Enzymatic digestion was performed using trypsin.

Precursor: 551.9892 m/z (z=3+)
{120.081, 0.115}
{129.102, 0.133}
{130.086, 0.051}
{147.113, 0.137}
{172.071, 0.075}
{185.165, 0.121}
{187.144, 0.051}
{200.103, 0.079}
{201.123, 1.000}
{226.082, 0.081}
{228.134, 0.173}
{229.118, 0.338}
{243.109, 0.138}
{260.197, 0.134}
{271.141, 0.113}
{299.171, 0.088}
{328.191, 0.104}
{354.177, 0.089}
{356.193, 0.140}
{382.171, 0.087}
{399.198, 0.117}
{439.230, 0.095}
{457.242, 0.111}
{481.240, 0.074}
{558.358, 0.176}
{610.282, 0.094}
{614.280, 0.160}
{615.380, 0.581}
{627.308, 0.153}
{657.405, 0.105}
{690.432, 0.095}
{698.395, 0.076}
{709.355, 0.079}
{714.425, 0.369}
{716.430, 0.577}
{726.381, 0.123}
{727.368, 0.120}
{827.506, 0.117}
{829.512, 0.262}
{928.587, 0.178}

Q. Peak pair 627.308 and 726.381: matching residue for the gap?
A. The gap equals 99.073 and corresponds to valine (V), which has a residue mass of 99.068.

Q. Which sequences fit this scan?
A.
  DIVQNGVVLTGGGALIK (99%)

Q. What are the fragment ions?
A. 129.10 y(1)-H2O | 130.09 y(1)-NH3 | 147.11 y(1) | 172.07 NG internal | 187.14 y(3)++ | 201.12 a(2) | 228.13 VQ internal | 229.12 b(2) | 243.11 QN internal | 260.20 y(2) | 271.14 NGV internal | 299.17 GGAL internal | 328.19 b(3) | 399.20 VQNG internal | 558.36 y(6) | 610.28 b(6)-NH3 | 615.38 y(7) | 627.31 b(6) | 709.36 b(7)-NH3 | 716.43 y(8) | 726.38 b(7) | 829.51 y(9) | 928.59 y(10)